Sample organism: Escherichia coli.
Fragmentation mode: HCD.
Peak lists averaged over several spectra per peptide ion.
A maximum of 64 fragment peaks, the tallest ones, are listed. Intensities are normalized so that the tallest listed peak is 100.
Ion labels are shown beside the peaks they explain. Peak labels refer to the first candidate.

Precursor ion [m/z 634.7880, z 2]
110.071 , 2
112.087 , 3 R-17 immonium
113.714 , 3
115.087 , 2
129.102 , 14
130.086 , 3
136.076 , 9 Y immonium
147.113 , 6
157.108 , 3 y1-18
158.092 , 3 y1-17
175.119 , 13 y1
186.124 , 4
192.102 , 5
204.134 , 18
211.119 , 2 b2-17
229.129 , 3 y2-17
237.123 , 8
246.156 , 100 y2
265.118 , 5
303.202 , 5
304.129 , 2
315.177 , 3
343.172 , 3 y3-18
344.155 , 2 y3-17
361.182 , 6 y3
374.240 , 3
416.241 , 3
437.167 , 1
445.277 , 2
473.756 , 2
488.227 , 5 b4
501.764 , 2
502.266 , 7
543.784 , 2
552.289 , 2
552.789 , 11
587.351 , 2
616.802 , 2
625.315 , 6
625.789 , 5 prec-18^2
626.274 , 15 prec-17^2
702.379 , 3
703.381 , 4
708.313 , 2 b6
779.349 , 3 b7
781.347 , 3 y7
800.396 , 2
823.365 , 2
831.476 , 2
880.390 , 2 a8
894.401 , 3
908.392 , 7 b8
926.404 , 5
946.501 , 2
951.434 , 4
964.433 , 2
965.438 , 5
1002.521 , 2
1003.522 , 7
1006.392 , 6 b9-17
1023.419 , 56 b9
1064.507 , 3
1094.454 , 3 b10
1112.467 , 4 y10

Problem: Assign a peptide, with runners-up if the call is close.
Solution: {"RAMEYGAEN(+0.98)AR": "99%"}